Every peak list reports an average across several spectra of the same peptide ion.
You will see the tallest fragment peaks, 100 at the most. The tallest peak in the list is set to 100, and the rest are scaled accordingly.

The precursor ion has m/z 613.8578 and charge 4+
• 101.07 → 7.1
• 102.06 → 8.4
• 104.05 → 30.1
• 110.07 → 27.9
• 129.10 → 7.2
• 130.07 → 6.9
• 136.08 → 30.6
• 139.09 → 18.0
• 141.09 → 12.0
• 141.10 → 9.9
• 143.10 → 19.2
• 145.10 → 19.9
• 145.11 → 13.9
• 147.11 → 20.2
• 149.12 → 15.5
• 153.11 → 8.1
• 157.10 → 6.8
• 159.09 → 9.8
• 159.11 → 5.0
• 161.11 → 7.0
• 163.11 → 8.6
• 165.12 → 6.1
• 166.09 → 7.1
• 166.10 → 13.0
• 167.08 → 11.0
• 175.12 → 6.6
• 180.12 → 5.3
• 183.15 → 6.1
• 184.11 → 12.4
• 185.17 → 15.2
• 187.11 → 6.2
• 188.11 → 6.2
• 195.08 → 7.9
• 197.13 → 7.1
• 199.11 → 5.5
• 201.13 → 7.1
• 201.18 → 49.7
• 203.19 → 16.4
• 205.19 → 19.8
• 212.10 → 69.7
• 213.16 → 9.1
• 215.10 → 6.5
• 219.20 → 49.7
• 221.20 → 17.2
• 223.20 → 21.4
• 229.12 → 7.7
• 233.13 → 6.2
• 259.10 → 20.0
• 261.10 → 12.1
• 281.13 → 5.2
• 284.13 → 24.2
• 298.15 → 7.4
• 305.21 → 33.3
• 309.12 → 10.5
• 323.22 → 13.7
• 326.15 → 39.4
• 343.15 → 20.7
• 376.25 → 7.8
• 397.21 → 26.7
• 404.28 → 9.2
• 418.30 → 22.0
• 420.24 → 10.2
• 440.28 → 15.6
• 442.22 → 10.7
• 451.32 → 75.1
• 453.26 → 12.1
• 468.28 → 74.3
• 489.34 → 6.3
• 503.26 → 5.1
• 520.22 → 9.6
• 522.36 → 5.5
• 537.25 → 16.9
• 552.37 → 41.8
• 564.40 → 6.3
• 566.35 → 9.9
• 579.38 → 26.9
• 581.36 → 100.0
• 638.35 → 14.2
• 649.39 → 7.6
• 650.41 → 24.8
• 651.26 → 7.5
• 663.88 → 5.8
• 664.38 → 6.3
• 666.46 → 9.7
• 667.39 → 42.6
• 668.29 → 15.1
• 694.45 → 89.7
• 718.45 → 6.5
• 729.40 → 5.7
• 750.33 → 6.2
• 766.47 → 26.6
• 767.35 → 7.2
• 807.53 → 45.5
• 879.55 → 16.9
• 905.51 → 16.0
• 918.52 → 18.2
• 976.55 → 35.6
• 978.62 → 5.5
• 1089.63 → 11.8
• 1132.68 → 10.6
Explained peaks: 451.32 y1, 552.37 y2, 667.39 y3, 766.47 y4, 879.55 y5, 440.28 y5^2, 978.62 y6, 468.28 b1, 581.36 b2, 694.45 b3, 807.53 b4, 1132.68 b7, 649.39 y3-18, 666.46 a3, 326.15 internal PNN, 343.15 internal PNM, 442.22 internal PNMV, 537.25 internal PNNPN, 668.29 internal PNNPNM, 104.05 imm M, 136.08 imm Y, 305.21 intact tag
Peptide candidates: {"(itraq8)-YLLLPNNPNMVIVDTK(itraq8)": 0.99}
Intensity explained: 42%; Stretches of unproven order: P5-N7, P8-M10

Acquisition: The sample under study is from Escherichia coli. Frag. method: HCD.